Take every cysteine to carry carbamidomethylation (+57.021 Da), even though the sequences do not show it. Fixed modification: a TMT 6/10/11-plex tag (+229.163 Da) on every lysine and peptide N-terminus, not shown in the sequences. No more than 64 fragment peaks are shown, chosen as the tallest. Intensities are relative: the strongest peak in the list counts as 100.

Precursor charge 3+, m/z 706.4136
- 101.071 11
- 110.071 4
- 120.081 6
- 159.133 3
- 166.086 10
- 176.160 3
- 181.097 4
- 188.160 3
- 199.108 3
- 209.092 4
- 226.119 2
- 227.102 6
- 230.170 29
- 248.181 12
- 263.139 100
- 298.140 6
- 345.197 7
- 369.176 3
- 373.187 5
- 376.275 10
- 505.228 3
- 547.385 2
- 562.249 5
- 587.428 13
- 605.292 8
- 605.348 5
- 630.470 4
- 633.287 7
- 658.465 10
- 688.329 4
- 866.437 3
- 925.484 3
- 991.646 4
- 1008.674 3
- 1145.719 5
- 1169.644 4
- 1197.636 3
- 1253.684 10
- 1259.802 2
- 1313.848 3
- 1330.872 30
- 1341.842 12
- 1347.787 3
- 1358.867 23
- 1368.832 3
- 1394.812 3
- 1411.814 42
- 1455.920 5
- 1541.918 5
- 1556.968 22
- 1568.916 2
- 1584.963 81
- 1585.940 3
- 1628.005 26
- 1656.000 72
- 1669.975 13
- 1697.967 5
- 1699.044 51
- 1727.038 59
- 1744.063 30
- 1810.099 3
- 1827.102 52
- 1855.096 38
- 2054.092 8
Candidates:
#1 KAPPRPGPVPEAAQPF (confidence 99%)
Molecular formula: C93[13C]8H159N23[15N]2O24
Bonds covered: 11 of 15
Source protein: Myosin-14 (MYH14, Q7Z406)
Residues: 12-27
Neutral mass: 2116.219 Da
Stretches of unproven order: P3-R5, P6-P8
Peak identities: 101.071 [imm. Q], 120.081 [imm. F], 166.086 [y1], 199.108 [int(PE-CO)], 209.092 [int(PE-H2O)], 226.119 [int(QP)], 227.102 [int(PE)], 230.170 [whole tag], 263.139 [y2], 298.140 [int(PEA)], 369.176 [int(PEAA)], 373.187 [y3-H2O], 587.428 [b1], 630.470 [a2], 658.465 [b2], 991.646 [b5-NH3], 1008.674 [b5], 1145.719 [b7-NH3], 1259.802 [b8], 1330.872 [a9], 1341.842 [b9-NH3], 1358.867 [b9], 1455.920 [b10], 1556.968 [a11], 1584.963 [b11], 1628.005 [a12], 1656.000 [b12], 1699.044 [a13], 1727.038 [b13], 1827.102 [a14], 1855.096 [b14]

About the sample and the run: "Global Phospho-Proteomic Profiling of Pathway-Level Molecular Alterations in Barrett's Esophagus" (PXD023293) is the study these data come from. Biological source: Homo sapiens. Protease used: trypsin. Note that the instrument was Q Exactive HF-X. The software merged each recognised isotope cluster into one peak at charge 1.